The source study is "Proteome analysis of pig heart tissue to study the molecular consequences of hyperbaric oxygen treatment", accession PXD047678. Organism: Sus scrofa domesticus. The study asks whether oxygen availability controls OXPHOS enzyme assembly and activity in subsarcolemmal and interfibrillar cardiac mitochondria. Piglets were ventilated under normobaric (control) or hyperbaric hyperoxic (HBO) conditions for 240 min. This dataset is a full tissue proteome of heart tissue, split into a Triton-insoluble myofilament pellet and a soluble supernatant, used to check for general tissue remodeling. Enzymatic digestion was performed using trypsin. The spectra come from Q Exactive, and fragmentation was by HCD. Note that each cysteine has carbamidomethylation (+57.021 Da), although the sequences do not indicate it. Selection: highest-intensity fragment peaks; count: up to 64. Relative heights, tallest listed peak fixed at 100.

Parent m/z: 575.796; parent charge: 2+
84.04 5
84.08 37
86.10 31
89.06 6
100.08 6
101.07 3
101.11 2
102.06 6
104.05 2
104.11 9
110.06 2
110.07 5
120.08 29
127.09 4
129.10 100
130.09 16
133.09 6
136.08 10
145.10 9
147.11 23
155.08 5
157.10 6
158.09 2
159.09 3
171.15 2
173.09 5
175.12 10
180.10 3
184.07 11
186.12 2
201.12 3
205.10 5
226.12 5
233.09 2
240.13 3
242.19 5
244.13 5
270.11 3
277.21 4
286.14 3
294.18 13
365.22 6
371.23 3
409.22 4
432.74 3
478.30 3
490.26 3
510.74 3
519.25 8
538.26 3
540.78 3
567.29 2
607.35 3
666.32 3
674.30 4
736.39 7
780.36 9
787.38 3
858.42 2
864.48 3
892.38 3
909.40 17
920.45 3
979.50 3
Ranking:
1. LKENQEFSR 99%
Modified residues: none; Elemental formula: C49H79N15O17; Cleavages seen: 7 of 8; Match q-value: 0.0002; Precursor neutral mass: 1149.577 Da; Residues the ladder does not order: F7-S8
Fragment assignments:
* 175.12 = y1
* 409.22 = y3
* 538.26 = y4
* 666.32 = y5
* 780.36 = y6
* 909.40 = y7
* 519.25 = y8^2+
* 242.19 = b2
* 371.23 = b3
* 158.09 = y1-NH3
* 892.38 = y7-NH3
* 510.74 = y8-NH3^2+
* 84.04 = immonium E-H2O
* 84.08 = immonium K-NH3
* 86.10 = immonium L/I
* 101.07 = immonium Q
* 101.11 = immonium K
* 102.06 = immonium E
* 120.08 = immonium F